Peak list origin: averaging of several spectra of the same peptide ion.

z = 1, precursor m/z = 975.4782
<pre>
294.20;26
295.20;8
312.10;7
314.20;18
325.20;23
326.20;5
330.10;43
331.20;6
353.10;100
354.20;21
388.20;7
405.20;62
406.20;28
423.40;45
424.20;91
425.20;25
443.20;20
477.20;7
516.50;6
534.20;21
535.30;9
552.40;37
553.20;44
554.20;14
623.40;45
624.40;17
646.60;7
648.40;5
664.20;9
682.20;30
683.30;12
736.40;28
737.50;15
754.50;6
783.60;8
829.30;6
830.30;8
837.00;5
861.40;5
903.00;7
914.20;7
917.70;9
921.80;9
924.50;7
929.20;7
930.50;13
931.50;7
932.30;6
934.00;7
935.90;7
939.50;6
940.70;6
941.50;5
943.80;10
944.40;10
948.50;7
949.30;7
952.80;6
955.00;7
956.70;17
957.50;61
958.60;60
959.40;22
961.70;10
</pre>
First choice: Q(-17.03)QIAEEFK (0.99)
Mods: cyclisation to pyroglutamate on Q1 | Molecular formula: C44H66N10O15 | Calculated mass: 974.4709 Da | Matched intensity: 60% | Source protein: Annexin A5 (Anxa5, P14668) | Location: 49-56
Ion assignments: 294.20 [y_2+], 423.40 [y_3+], 552.40 [y_4+], 623.40 [y_5+], 736.40 [y_6+], 353.10 [b_3+], 424.20 [b_4+], 553.20 [b_5+], 682.20 [b_6+], 405.20 [y_3-H2O+], 534.20 [y_4-H2O+], 664.20 [b_6-H2O+], 325.20 [a_3+], 957.50 [parent-H2O+], 354.20 [b_3+ M+1], 425.20 [b_4+ M+1], 554.20 [b_5+ M+1], 624.40 [y_5+ M+1], 683.30 [b_6+ M+1], 737.50 [y_6+ M+1]

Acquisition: Species sampled: Rattus norvegicus. The fragments were produced by CID. Fragments were measured at unit resolution, so match them within 0.5 m/z.